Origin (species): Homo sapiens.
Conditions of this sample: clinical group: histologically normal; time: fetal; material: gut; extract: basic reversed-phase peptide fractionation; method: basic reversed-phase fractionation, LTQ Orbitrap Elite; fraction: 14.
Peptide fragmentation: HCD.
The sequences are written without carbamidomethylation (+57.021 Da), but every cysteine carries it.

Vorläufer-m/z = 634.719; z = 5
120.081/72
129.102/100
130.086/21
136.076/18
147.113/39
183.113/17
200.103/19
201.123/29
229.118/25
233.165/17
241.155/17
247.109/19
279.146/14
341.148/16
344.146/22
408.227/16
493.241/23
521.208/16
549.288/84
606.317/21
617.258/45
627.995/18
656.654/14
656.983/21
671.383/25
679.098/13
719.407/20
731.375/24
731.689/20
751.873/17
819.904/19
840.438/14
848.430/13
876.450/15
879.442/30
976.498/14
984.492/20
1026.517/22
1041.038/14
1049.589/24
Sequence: LDDLKGTFAQLSELHCDKLHVDPENFK
Probability: 90%
Theoretical neutral mass: 3168.5550 Da; Intensity explained: 43%; Bonds covered: 8 of 26; Measured neutral mass: 3168.559 Da
Fragment assignments:
mz,ion
147.11,y1
408.23,y3
848.43,y7
493.24,y8^2
819.90,y13^2
656.65,y16^3
229.12,b2
344.15,b3
129.10,y1-H2O
130.09,y1-NH3
201.12,a2
341.15,PEN internal
120.08,imm. F
656.98,y16^3+i